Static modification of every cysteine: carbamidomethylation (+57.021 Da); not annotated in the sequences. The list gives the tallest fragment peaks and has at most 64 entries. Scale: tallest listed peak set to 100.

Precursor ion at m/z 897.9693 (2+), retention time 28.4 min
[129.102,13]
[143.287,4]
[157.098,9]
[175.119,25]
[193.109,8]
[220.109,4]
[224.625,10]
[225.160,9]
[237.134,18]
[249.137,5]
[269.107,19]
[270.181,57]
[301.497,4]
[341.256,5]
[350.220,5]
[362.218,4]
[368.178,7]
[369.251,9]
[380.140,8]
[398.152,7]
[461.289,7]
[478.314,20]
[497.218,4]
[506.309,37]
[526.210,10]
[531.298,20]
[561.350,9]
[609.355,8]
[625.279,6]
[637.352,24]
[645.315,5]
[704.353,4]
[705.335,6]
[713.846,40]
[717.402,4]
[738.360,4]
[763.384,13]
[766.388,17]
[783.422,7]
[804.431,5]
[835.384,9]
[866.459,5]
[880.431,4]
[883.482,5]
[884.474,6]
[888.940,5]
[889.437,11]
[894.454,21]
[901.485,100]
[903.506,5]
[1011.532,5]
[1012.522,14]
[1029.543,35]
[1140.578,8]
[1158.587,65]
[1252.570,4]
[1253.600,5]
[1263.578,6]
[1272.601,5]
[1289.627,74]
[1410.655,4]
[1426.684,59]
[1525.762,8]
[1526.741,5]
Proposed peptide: GVIVHMEQPSSVGGGGKR [confident, 99%]
Modified residues: none; Monoisotopic mass: 1793.9207 Da; Error: +1.9 ppm; Explained intensity: 85%; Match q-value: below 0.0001; Observed mass: 1793.924 Da; Order not fixed by the main ion series: G1-V2, S11-V12, G13-K17
Ion assignments:
y10 901.485
y13 1289.627
y12 1158.587
y14 1426.684
b3 270.181
y14²⁺ 713.846
b5 506.309
y11 1029.543
y1 175.119
b6 637.352
b8 894.454
y6 531.298
a5 478.314
internal-HM 269.107
internal-VH 237.134
b7 766.388
y11-NH3 1012.522
a2 129.102
y15²⁺ 763.384
internal-HMEQ 526.210
b2 157.098
b4 369.251
y15 1525.762
a6 609.355
y12-H2O 1140.578
internal-HME-H2O 380.140
internal-HME 398.152
internal-VHM 368.178
y14-NH3²⁺ 705.335
y13-NH3 1272.601
a4 341.256
y9 804.431
internal-IVH 350.220
a8 866.459
y11-H2O 1011.532
y13²⁺ 645.315
y10-H2O 883.482
internal-VHME 497.218
y8 717.402
b16-NH3²⁺ 738.360

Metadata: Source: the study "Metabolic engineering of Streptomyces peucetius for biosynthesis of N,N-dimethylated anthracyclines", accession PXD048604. Organism(s): Streptomyces peucetius subsp. caesius. Proteolysis: trypsin. Instrument: Q Exactive HF (fragmentation by HCD).